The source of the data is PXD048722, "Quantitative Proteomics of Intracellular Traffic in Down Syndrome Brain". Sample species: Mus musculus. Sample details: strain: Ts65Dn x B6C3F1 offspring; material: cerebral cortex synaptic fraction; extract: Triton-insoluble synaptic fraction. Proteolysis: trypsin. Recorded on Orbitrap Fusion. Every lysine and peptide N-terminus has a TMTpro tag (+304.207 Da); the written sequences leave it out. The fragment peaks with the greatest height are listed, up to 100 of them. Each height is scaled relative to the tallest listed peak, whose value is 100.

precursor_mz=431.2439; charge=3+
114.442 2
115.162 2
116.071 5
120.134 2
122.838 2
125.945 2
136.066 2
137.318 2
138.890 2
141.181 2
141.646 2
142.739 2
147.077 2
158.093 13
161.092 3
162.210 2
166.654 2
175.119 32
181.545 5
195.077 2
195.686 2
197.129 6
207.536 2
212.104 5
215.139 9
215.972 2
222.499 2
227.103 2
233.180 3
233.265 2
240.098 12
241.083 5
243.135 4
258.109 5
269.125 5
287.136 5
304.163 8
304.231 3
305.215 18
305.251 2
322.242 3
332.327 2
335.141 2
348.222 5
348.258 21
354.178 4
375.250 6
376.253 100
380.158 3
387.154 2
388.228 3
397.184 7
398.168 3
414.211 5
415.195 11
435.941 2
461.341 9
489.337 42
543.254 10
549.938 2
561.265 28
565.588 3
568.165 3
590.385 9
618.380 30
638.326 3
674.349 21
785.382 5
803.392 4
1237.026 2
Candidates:
1) ALELEQER	99%
Modifications: only the fixed ones; Calculated mass: 1290.7104 Da; Precursor error: -0.4 ppm; Intensity explained: 74%; Bond coverage: 6 of 7; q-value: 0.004; Observed mass: 1290.710 Da; Order not fixed by the main ion series: E5-Q6
Peak assignments: [(158.093, "y1-17"), (175.119, "y1"), (215.139, "internal-LE-28"), (240.098, "internal-EQ-18"), (243.135, "internal-LE"), (258.109, "internal-EQ"), (287.136, "y2-17"), (304.163, "y2"), (305.215, "whole tag"), (348.258, "a1"), (376.253, "b1"), (387.154, "internal-EQE"), (414.211, "y3-18"), (415.195, "y3-17"), (461.341, "a2"), (489.337, "b2"), (543.254, "y4-18"), (561.265, "y4"), (590.385, "a3"), (618.380, "b3"), (674.349, "y5"), (785.382, "y6-18"), (803.392, "y6")]